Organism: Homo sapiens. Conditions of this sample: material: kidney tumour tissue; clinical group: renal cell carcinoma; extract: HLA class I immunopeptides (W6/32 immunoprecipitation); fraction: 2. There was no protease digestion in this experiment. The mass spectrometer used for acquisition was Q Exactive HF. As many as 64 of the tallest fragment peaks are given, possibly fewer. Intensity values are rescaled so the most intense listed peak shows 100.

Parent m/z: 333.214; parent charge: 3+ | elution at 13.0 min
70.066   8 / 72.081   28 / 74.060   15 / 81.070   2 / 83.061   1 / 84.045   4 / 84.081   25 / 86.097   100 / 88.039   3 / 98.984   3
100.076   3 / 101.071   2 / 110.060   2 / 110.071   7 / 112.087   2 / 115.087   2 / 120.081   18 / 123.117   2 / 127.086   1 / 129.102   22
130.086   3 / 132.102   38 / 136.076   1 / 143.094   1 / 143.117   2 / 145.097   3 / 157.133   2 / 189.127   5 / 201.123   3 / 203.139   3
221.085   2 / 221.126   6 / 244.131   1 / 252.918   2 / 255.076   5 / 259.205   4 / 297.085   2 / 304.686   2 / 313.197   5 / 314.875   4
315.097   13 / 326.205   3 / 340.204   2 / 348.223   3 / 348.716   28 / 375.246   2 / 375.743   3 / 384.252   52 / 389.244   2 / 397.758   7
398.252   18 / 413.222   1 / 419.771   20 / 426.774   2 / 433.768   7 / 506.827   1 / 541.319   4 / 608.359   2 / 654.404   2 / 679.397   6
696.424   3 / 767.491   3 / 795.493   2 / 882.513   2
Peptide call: QRRLAAVAL (confident, 98%)
Theoretical neutral mass: 996.6192 Da | Matched intensity: 48% | Measured neutral mass: 996.620 Da
Interpreted peaks:
mz,ion
72.08,Imm-V
84.05,Imm-Q-NH3
86.10,Imm-L/I
101.07,a1
112.09,Imm-R-NH3
132.10,y1
203.14,y2
304.69,b5-NH3++
313.20,b5++
340.20,b6-NH3++
348.72,b6++
389.24,b7-H2O++
398.25,b7++
426.77,y8-NH3++
433.77,b8++
608.36,b5-NH3
679.40,b6-NH3
696.42,b6
795.49,b7